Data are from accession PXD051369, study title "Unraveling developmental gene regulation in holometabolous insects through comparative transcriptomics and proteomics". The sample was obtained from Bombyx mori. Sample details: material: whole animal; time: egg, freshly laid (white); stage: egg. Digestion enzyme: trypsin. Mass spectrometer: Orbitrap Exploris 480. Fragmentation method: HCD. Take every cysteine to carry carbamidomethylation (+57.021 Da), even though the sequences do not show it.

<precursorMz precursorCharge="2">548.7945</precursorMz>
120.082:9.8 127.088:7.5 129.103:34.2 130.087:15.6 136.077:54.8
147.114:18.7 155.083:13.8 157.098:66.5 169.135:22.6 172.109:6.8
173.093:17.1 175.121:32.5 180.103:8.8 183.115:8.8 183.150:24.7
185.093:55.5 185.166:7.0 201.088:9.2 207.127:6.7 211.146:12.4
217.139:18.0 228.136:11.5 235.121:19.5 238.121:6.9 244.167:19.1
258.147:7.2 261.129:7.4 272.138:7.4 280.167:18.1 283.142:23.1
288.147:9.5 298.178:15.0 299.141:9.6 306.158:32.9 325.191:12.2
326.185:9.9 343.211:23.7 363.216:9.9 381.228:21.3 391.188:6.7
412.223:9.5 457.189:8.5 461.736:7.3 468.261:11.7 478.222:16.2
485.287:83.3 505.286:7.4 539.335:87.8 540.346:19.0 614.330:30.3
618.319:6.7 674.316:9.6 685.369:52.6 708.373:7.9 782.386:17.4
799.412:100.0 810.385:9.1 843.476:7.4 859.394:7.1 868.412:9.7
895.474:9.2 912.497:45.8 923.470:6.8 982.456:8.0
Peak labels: y(1)+ (175.121); y(4)+ (485.287); y(5)+ (614.330); y(6)+ (685.369); y(7)+ (799.412); y(8)+ (912.497); b(2)+ (185.093); b(3)+ (298.178); b(4)+ (412.223); y(2)-NH3+ (272.138); y(4)-NH3+ (468.261); y(7)-NH3+ (782.386); y(8)-NH3+ (895.474); b(3)-H2O+ (280.167); a(2)+ (157.098); internal AE-CO (173.093); internal PL-CO (183.150); internal AE (201.088); internal PL (211.146); internal PLN (325.191)
Peptide matches:
1. SPLNAEPVNR, 99%
Molecular formula: C46H77N15O16
Mass error: +6.5 ppm
Bonds covered: 6 of 9
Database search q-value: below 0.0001
Observed mass: 1095.574 Da
Order not shown by the fragments: S1-P2, P7-N9
Likely interfering peptide: INSYNIDEK/2 at m/z 548.27, with y(1)+ (147.114); b(2)+ (228.136); y(3)+ (391.188); y(5)+ (618.319); y(7)+ (868.412); y(8)+ (982.456)